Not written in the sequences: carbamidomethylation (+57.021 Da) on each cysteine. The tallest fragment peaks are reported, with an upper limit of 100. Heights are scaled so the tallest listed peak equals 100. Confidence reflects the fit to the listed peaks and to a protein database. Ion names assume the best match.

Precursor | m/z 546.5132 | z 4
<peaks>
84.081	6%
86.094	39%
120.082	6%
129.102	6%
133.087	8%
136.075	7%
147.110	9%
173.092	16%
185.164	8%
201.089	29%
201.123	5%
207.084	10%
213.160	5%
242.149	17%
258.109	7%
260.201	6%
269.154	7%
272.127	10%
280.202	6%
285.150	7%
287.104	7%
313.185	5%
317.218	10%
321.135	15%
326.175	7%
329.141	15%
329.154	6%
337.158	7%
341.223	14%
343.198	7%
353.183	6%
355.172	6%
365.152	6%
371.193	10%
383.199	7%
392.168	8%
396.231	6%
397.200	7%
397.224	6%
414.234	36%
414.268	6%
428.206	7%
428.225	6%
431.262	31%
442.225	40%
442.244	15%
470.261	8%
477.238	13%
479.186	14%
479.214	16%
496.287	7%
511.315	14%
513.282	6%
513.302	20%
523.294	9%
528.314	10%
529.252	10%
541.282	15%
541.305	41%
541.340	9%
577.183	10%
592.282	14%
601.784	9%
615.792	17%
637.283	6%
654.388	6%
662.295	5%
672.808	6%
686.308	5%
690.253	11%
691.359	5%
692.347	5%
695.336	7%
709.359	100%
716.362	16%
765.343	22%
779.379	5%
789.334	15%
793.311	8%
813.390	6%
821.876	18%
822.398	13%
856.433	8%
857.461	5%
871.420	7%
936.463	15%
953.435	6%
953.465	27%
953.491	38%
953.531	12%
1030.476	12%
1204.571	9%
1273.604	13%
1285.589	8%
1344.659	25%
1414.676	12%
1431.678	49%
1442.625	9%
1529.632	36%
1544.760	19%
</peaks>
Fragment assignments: y(1) (147.11) | y(2) (260.20) | y(3) (317.22) | y(4) (431.26) | y(6) (709.36) | y(7) (856.43) | y(8) (953.47) | y(8)++ (477.24) | y(10) (1204.57) | y(12) (1442.63) | y(13) (1529.63) | y(14)++ (821.88) | b(2) (201.09) | b(3) (272.13) | b(4) (329.14) | b(5) (442.23) | b(6) (541.31) | b(7) (654.39) | y(1)-H2O (129.10) | y(4)-NH3 (414.23) | y(5)-NH3 (529.25) | y(8)-NH3 (936.46) | y(11)-H3PO4 (1273.60) | y(12)-H3PO4 (1344.66) | y(12)-H3PO4++ (672.81) | y(13)-H3PO4 (1431.68) | y(14)-H3PO4 (1544.76) | y(15)-H3PO4++ (822.40) | b(6)-H2O (523.29) | a(2) (173.09) | a(6) (513.30) | internal-IV-CO (185.16) | internal-IS (201.12) | internal-IV (213.16) | internal-AGI (242.15) | internal-EAG (258.11) | internal-AGIV (341.22) | internal-EAGI (371.19) | immonium K-NH3 (84.08) | immonium L/I (86.09) | immonium F (120.08) | immonium Y (136.08)
Putative IDs:
  AEAGIVISAS[+79.9663]HNPFYDNGIK (80%)
  AEAGIVIS[+79.9663]ASHNPFYDNGIK (15%)
Observed mass: 2182.024 Da

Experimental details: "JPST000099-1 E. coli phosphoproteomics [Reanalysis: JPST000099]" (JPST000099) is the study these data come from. The sample comes from Escherichia coli. Recorded for this sample: extract: phosphopeptide enrichment. Enzyme used for proteolysis: trypsin. These spectra were measured on TripleTOF 5600.